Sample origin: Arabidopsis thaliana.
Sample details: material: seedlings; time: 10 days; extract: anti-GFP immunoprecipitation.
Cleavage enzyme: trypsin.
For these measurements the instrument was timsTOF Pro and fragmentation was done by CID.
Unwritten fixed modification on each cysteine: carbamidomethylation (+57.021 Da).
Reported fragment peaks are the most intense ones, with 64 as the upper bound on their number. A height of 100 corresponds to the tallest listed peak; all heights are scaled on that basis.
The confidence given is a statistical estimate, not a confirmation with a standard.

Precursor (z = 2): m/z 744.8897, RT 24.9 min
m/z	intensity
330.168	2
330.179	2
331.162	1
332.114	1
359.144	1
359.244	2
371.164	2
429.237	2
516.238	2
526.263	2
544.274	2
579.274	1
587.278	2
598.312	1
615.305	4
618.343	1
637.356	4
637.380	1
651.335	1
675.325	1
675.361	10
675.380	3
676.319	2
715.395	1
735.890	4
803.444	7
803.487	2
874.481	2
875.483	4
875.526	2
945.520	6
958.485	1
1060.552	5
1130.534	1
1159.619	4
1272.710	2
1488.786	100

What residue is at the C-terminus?
The residue is arginine (R).

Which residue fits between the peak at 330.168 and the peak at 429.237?
Difference 99.069, in line with valine (V) (residue mass 99.068).

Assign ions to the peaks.
y3 359.244, y8 803.444, y9 874.481, y10 945.520, y11 1060.552, y12 1159.619, y13 1272.710, b3 330.168, b4 429.237, b5 544.274, b6 615.305, b10 958.485, b12 1130.534, b5-H2O 526.263, precursor-H2O²⁺ 735.890, precursor 1488.786, int KGSG 330.179

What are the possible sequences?
SELVDAAKGSGDAIR
Conf.: secure, 99%
Also possible: none